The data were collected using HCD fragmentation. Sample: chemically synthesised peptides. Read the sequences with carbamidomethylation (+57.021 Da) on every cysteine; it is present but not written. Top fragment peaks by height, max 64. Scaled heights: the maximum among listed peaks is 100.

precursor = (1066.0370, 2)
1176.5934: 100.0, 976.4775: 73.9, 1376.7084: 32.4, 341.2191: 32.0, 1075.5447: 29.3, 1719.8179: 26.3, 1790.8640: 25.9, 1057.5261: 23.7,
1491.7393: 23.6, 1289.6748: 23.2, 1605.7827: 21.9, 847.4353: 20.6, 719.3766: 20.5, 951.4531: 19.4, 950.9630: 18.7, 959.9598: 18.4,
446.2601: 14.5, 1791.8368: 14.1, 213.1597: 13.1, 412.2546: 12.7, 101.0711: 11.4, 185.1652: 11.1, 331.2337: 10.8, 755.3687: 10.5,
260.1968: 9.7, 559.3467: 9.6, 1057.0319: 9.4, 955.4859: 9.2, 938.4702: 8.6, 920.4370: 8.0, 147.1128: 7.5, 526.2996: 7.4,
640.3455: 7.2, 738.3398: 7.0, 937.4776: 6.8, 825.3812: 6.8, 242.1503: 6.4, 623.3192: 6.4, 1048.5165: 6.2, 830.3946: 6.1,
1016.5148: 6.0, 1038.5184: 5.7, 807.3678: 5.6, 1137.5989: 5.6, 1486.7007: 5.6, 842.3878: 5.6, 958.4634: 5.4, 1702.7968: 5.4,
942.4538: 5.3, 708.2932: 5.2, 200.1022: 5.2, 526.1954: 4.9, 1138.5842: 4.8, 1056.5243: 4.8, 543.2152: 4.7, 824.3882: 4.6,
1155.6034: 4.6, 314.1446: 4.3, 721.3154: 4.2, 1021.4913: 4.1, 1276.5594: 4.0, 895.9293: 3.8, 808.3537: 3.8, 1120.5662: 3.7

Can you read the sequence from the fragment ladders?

The precursor ion at m/z 1066.0370 carries charge 2+, so its neutral mass is 2130.059 Da.

In the y series, reading runs from the C-terminus and begins at water plus a proton (19.018):
y1 147.1128: +128.0950 = K
y2 260.1968: +113.0840 = L/I
y3 331.2337: +71.0369 = A
y4 446.2601: +115.0264 = D
y5 559.3467: +113.0866 = L/I
y6 719.3766: +160.0299 = C(+57.02)
y7 847.4353: +128.0587 = Q
y8 976.4775: +129.0422 = E
y9 1075.5447: +99.0672 = V
y10 1176.5934: +101.0487 = T
y11 1289.6748: +113.0814 = L/I
y12 1376.7084: +87.0336 = S
y13 1491.7393: +115.0309 = D
y14 1605.7827: +114.0434 = N
y15 1719.8179: +114.0352 = N
y16 1790.8640: +71.0461 = A
Delta (MH+ - last y): 340.20 = a gap of unknown composition

b ions in order from the N-terminus, measured from a proton (1.007):
b2 213.1597: +212.1524 = possibly L/I + V
b3 341.2191: +128.0594 = Q
b4 412.2546: +71.0355 = A
b5 526.2996: +114.0450 = N
b6 640.3455: +114.0459 = N
b7 755.3687: +115.0232 = D
b9 955.4859: +200.1172 = possibly L/I + S, or T + V
b10 1056.5243: +101.0384 = T
b11 1155.6034: +99.0791 = V

That gives <212.1524>QANNDSLTVEQCLDALK; these steps do not settle the rest. L stands for leucine or isoleucine, which have the same mass.

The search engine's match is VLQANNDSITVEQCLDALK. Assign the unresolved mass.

Gap 212.1524 -> VL (212.152)
Whole peptide: calculated 2130.063 Da, measured 2130.059.

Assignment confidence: 0.99
Fragment ions:
m/z 147.1128: y1
m/z 260.1968: y2
m/z 331.2337: y3
m/z 446.2601: y4
m/z 559.3467: y5
m/z 719.3766: y6
m/z 847.4353: y7
m/z 976.4775: y8
m/z 1075.5447: y9
m/z 1176.5934: y10
m/z 1289.6748: y11
m/z 1376.7084: y12
m/z 1491.7393: y13
m/z 1605.7827: y14
m/z 1719.8179: y15
m/z 1790.8640: y16
m/z 895.9293: y16^2
m/z 959.9598: y17^2
m/z 1016.5148: y18^2
m/z 213.1597: b2
m/z 341.2191: b3
m/z 412.2546: b4
m/z 526.2996: b5
m/z 640.3455: b6
m/z 755.3687: b7
m/z 955.4859: b9
m/z 1056.5243: b10
m/z 1155.6034: b11
m/z 958.4634: y8-H2O
m/z 1702.7968: y15-NH3
m/z 950.9630: y17-H2O^2
m/z 951.4531: y17-NH3^2
m/z 623.3192: b6-NH3
m/z 738.3398: b7-NH3
m/z 824.3882: b8-H2O
m/z 825.3812: b8-NH3
m/z 937.4776: b9-H2O
m/z 938.4702: b9-NH3
m/z 1038.5184: b10-H2O
m/z 1137.5989: b11-H2O
m/z 1138.5842: b11-NH3
m/z 185.1652: a2
m/z 1057.0319: parent-H2O^2
m/z 1057.5261: parent-NH3^2
m/z 200.1022: QA internal
m/z 242.1503: LQ internal
m/z 314.1446: QAN internal
m/z 101.0711: immonium Q